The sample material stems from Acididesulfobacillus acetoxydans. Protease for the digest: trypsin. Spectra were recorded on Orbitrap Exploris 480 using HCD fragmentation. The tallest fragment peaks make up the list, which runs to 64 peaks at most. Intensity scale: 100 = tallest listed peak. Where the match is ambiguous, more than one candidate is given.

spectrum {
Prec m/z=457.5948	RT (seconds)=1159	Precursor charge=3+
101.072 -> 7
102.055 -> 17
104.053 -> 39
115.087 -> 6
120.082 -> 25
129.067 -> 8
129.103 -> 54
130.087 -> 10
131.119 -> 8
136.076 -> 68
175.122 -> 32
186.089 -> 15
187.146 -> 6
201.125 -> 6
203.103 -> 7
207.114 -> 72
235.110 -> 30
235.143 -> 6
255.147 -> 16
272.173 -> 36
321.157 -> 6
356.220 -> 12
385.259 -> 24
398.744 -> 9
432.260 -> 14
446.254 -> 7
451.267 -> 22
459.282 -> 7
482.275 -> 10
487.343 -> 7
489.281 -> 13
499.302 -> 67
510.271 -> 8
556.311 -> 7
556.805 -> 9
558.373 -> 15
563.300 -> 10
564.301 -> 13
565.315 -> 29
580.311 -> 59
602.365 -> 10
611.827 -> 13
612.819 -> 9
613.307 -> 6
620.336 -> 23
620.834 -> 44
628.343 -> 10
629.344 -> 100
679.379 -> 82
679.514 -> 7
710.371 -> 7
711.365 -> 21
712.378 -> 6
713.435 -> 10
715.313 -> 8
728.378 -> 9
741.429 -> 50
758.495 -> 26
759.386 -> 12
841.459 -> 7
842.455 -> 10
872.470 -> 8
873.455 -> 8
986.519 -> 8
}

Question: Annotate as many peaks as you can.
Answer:
m/z 175.12: y1 +R
m/z 272.17: y2 +P
m/z 385.26: y3 +L
m/z 499.30: y4 +N
m/z 759.39: y6 +EM
m/z 565.32: y9 2+ +RLT
m/z 629.34: y10 2+ +Q
m/z 741.43: b6
m/z 872.47: b7 +M
m/z 986.52: b8 +N
m/z 255.15: y2-NH3
m/z 482.28: y4-NH3
m/z 556.31: y9-H2O 2+
m/z 556.81: y9-NH3 2+
m/z 620.34: y10-H2O 2+
m/z 620.83: y10-NH3 2+
m/z 713.44: a6
m/z 101.07: imm. Q
m/z 102.06: imm. E
m/z 104.05: imm. M

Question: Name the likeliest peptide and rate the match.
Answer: IQRLTEMNLPR (confidence 0.99)